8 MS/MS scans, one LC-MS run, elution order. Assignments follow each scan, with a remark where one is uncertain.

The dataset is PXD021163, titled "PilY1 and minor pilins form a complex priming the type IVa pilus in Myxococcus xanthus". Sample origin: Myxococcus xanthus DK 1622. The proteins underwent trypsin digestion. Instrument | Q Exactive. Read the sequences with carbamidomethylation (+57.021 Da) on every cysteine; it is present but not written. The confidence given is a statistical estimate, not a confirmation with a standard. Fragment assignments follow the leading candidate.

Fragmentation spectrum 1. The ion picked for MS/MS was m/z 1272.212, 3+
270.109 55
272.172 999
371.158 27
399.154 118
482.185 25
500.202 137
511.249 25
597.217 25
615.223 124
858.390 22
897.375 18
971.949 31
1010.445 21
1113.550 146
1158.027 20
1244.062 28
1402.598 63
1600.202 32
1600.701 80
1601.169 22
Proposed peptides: none found

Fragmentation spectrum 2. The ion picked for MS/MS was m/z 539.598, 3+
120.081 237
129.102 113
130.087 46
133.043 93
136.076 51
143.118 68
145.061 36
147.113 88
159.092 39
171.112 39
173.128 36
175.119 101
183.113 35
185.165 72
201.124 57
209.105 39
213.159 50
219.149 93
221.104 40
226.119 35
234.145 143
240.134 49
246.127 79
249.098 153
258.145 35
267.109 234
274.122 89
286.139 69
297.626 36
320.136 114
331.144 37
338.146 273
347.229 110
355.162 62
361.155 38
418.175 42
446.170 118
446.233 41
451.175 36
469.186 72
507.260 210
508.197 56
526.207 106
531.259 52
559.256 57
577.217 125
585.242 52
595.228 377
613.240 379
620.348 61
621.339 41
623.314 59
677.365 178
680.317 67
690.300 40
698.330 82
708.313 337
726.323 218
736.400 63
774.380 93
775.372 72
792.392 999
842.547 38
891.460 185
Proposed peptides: unidentified

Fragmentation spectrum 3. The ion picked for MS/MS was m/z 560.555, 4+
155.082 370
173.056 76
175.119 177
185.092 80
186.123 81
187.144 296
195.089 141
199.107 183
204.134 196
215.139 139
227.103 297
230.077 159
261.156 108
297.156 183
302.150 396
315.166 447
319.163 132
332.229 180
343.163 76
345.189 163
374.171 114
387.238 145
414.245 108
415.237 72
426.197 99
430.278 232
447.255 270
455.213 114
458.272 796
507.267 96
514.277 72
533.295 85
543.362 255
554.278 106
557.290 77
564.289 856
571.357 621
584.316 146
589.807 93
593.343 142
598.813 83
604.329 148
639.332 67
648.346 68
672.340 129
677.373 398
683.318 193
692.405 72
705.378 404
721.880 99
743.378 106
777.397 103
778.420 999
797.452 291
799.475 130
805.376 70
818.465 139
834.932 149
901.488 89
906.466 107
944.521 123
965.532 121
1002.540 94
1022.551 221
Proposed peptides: none found

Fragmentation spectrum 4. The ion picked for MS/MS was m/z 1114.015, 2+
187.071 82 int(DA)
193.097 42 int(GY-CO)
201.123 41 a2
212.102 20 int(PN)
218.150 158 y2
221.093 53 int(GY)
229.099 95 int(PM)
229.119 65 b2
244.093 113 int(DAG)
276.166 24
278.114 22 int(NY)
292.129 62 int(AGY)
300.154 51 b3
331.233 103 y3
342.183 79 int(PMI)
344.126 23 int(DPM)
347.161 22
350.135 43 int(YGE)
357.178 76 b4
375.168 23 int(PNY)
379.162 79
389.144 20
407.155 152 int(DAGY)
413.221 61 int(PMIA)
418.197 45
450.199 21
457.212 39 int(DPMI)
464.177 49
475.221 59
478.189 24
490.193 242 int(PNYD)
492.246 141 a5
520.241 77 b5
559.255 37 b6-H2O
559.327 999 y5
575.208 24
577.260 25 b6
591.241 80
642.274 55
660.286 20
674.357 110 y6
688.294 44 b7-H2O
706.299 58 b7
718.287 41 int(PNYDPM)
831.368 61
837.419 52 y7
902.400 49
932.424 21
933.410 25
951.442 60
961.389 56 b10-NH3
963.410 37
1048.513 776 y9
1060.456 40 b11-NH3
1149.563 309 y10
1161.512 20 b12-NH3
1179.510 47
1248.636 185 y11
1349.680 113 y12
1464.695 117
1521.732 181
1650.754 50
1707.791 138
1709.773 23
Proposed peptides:
  LDAGYGEGNTVTPNYDPMIAK as its M+1 isotope [90%]

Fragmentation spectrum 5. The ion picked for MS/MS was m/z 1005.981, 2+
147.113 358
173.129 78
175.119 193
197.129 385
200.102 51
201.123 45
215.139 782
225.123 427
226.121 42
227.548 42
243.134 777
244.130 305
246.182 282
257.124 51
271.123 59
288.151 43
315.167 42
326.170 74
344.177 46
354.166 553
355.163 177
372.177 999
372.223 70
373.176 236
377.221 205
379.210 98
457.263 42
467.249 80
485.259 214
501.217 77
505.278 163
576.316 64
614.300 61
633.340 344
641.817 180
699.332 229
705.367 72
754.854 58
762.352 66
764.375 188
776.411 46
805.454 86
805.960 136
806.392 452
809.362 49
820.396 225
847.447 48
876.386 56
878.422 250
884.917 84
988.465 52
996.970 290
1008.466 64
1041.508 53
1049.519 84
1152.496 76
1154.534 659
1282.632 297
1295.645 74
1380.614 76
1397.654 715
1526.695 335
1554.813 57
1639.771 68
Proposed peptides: no confident match
Some peaks fit a peptide that may have been co-isolated: EIELENKFENMGAQMVK/2 at m/z 1005.49, with 147.113 -> y1, 243.134 -> b2, 246.182 -> y2, 372.177 -> b3, 377.221 -> y3, 485.259 -> b4, 505.278 -> y4, 576.316 -> y5, 614.300 -> b5, 633.340 -> y6, 764.375 -> y7, 878.422 -> y8, 1154.534 -> y10, 1282.632 -> y11

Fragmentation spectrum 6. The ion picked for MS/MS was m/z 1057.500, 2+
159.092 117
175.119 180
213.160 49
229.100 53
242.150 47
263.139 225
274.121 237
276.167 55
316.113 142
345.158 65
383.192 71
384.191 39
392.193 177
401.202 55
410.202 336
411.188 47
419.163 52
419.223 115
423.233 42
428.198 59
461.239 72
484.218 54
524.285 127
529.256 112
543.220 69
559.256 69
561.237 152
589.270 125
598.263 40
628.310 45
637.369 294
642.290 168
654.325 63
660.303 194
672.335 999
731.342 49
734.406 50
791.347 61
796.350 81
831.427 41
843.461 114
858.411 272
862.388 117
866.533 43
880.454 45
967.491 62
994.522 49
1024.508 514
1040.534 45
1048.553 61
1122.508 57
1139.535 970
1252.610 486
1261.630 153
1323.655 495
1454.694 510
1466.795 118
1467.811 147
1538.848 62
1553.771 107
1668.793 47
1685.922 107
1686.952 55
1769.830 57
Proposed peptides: none found

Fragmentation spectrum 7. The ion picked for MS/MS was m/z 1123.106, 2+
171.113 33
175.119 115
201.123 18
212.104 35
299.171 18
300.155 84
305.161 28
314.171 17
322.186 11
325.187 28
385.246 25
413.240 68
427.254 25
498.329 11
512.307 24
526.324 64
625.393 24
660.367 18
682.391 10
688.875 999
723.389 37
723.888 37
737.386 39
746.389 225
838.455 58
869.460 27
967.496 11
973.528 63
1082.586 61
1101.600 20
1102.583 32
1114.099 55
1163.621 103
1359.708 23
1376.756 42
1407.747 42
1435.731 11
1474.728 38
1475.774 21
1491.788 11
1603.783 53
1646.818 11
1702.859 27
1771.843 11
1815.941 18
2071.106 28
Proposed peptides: unknown

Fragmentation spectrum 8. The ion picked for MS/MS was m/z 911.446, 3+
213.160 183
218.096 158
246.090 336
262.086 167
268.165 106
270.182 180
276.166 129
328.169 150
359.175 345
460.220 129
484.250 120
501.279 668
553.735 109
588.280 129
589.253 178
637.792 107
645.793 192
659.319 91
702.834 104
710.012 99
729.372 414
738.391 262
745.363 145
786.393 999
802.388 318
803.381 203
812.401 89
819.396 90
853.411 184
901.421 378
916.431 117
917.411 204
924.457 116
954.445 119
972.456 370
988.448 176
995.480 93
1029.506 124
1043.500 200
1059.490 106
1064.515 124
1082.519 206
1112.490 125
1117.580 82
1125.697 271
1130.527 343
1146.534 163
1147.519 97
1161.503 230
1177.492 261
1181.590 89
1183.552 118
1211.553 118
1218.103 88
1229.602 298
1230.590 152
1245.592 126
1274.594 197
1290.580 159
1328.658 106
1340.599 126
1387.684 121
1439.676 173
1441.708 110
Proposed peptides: not identified